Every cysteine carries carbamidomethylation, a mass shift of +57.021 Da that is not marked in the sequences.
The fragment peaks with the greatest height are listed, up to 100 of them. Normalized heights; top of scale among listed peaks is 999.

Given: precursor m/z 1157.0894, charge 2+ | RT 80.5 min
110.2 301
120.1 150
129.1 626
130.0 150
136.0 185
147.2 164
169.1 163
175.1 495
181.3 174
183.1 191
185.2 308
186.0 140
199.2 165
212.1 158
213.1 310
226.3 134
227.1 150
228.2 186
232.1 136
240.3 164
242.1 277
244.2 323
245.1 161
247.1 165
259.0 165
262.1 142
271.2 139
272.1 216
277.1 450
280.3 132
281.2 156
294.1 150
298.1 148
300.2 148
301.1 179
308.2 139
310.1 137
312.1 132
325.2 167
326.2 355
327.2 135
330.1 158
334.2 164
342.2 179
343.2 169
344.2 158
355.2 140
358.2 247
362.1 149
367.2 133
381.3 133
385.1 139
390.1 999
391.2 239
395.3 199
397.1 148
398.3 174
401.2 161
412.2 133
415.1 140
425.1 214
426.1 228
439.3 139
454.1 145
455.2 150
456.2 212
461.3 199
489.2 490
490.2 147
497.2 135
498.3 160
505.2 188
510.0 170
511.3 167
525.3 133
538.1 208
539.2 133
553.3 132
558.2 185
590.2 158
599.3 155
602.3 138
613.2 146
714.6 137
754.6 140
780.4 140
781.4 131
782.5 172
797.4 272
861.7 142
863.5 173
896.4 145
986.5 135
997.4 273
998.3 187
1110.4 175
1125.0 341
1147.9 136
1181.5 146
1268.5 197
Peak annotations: y1 175.1; y2 232.1; b2-H2O 259.0; b2 277.1; a3 or y3-NH3 362.1; b3 390.1; b3 isotope 391.2; a4 461.3; b4 489.2; b4 isotope 490.2; b5 602.3; y7-NH3 780.4; y7 797.4; y8 896.4; y9 997.4; y9 isotope 998.3; y10 1110.4; prec-H2O²⁺ 1147.9; y11 1181.5; y12 1268.5
Proposed peptide: M(+15.99)ELVLKDAQSALTVSETTFGR picked at isotope +1 (0.45) / M(+15.99)ELVLKDAQ(+0.98)SALTVSETTFGR (0.40)
A deamidated peptide is hard to tell from a heavier isotope of the unmodified one.

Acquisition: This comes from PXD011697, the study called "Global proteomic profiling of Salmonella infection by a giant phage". The sample derives from Salmonella phage SPN3US. The sample: material: cells; medium: M9CA medium with glucose. Peptides were produced with trypsin as the protease. Mass spectrometer: Orbitrap Fusion Lumos. Low-resolution MS/MS; allow 0.5 m/z on fragment masses.